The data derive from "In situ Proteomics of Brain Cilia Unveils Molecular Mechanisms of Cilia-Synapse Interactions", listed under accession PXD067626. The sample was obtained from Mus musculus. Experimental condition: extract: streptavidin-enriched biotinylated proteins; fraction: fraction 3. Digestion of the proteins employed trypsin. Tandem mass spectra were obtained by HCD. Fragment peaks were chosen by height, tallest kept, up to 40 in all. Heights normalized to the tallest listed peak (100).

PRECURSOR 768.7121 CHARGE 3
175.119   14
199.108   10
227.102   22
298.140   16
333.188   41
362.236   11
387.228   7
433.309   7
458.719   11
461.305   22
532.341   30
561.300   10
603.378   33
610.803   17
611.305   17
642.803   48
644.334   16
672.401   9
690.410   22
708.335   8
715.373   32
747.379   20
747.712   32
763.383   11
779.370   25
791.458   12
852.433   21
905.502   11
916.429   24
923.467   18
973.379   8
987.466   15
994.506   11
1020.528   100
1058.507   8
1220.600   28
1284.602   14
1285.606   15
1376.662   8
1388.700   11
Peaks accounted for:
175.119  y1 +R
333.188  y3 +SA
561.300  y5 +LD
708.335  y6 +M[Oxidation]
779.370  y7 +A
916.429  y8 +H
458.719  y8²⁺
987.466  y9 +A
1058.507  y10 +A
1284.602  y12 +PE
642.803  y12²⁺
362.236  b1 +[TMTpro]-G
461.305  b2 +V
532.341  b3 +A
603.378  b4 +A
690.410  b5 +S
791.458  b6 +T
905.502  b7 +N
1020.528  b8 +D
1388.700  b12
763.383  b13²⁺ +H
644.334  y6-CH4SO
715.373  y7-CH4SO
852.433  y8-CH4SO
923.467  y9-CH4SO
994.506  y10-CH4SO
1220.600  y12-CH4SO
610.803  y12-CH4SO²⁺
672.401  b5-H2O
433.309  a2
747.379  precursor-CH4SO³⁺
199.108  internal-PE-CO
227.102  internal-PE
298.140  internal-PEA
611.305  y12-CH4SO²⁺ isotope
747.712  precursor-CH4SO³⁺ isotope
1285.606  y12 isotope
Best candidate: [TMTpro]-GVAASTNDPEAAHAM[Oxidation]LDSAR
Confidence: 0.99
Modified residues: a TMTpro tag on the N-terminus and oxidation on M15; Theoretical neutral mass: 2303.1137 Da; Mass error: +0.3 ppm; Explained intensity: 97%; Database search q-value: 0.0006; Protein match: Talin-2 (Tln2, Q71LX4); Residues: 1140-1159; Order not shown by the fragments: P9-E10, L16-D17, S18-A19